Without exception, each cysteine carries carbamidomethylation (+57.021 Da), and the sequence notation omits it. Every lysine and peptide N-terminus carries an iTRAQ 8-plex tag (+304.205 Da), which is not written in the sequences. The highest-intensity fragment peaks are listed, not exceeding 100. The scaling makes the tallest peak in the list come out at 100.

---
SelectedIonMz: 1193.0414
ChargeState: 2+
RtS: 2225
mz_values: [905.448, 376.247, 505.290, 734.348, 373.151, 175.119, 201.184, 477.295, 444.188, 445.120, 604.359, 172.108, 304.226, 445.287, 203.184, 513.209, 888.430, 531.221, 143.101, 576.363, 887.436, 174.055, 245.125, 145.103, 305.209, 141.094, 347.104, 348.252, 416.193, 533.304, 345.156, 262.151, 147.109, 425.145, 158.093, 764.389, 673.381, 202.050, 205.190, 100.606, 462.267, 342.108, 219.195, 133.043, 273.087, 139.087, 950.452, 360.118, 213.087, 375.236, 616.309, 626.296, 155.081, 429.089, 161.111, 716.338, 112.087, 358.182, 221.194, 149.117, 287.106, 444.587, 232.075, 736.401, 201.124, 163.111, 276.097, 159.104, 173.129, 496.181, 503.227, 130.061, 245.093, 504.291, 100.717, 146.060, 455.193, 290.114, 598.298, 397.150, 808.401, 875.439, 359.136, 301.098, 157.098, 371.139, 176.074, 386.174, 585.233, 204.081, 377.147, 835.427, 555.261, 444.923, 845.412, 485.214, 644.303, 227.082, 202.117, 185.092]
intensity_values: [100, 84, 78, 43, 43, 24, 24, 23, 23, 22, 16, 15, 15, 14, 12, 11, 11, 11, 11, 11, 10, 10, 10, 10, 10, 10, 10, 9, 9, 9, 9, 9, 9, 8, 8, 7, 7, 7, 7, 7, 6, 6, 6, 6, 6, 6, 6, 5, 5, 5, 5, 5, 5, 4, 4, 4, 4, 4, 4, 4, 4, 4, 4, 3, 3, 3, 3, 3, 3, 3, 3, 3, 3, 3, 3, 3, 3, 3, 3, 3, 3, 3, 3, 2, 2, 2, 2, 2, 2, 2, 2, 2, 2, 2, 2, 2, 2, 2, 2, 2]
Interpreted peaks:
ion	m/z
imm(R-NH3)	112.087
imm(C(cam))	133.043
internal PG	155.081
y1-NH3	158.093
internal SI-CO	173.129
y1	175.119
internal PD-CO	185.092
internal SI	201.124
internal CA-CO	204.081
internal PD	213.087
internal CA	232.075
y2-NH3	245.125
y2	262.151
internal GW(+31.99)	276.097
internal W(+31.99)A	290.114
cleaved tag	305.209
internal CAD	347.104
a1	348.252
internal W(+31.99)AS-H2O	359.136
internal PGW(+31.99)	373.151
y3	375.236
b1	376.247
internal W(+31.99)AS	377.147
internal PGW(+31.99)A	444.188
y4	462.267
a2	477.295
b2	505.290
internal PGW(+31.99)AS	531.221
y5	533.304
a3	576.363
internal PDPGW(+31.99)	585.233
b3	604.359
internal PGW(+31.99)ASI	644.303
y6-NH3	734.348
a4	736.401
b4	764.389
y7	808.401
b5	835.427
y8-H2O	887.436
y8-NH3	888.430
y8	905.448
b6	950.452
Interpretation: AEVCADCSAPDPGW(+31.99)ASISR
Probability: 85%
Also possible: nothing close
Mods: dioxidation on W14 | Theoretical neutral mass: 2384.0680 Da | Matched intensity: 64% | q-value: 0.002 | Source protein: ARF GTPase-activating protein GIT1 (Git1, Q9Z272) | Location: 8-26

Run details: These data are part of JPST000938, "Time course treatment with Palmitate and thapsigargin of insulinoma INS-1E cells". Sample species: Rattus rattus. Sample details: material: INS-1E insulinoma cells; strain: INS-1E. Proteolysis was carried out with trypsin. Fragmentation by HCD; spectra measured on LTQ Orbitrap Velos.